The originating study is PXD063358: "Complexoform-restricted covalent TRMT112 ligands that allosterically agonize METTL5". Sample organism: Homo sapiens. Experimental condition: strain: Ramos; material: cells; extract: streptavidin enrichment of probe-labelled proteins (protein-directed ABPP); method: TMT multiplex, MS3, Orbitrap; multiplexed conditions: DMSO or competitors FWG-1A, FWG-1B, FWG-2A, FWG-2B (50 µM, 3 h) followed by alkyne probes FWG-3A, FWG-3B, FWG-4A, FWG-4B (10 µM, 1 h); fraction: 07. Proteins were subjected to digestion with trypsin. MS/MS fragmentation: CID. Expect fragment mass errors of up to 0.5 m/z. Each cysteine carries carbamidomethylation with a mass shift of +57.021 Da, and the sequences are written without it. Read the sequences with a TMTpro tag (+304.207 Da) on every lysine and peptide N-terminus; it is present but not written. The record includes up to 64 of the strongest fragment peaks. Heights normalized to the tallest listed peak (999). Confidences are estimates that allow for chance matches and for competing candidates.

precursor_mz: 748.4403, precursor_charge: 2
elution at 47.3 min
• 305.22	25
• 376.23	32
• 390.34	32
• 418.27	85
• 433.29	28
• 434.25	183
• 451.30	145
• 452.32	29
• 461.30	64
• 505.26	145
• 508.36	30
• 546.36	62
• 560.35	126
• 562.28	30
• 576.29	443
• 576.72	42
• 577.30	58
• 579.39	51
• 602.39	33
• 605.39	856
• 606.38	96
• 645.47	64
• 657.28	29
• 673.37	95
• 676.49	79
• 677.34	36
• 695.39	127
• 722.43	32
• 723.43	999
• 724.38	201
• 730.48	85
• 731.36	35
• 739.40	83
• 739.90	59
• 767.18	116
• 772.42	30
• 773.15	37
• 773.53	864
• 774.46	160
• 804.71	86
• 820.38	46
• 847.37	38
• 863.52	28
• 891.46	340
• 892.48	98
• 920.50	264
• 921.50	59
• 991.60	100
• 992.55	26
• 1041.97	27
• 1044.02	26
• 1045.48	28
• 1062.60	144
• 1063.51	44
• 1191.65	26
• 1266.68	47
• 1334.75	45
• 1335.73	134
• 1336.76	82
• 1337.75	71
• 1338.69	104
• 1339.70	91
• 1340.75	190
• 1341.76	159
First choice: EAAFPAPGK (confident)
Mods: only the fixed ones
Chemical formula: C57[13C]14H112N12[15N]4O18
Cleavages seen: 8 of 8
Source protein: DENN domain-containing protein 2D (DENND2D, Q9H6A0)
Species: Homo sapiens
Neutral mass: 1494.866 Da
Peak annotations:
433.29  y1-H2O+
434.25  b1+
451.30  y1+
452.32  y1+ iso1
505.26  b2+
508.36  y2+
576.29  b3+
605.39  y3+
606.38  y3+ iso1
676.49  y4+
677.34  y4+ iso1
695.39  a4+
723.43  b4+
724.38  b4+ iso1
739.40  prec-H2O++
773.53  y5+
774.46  y5+ iso1
820.38  b5+
863.52  a6+
891.46  b6+
892.48  b6+ iso1
920.50  y6+
921.50  y6+ iso1
991.60  y7+
992.55  y7+ iso1
1045.48  b8+
1062.60  y8+
1063.51  y8+ iso1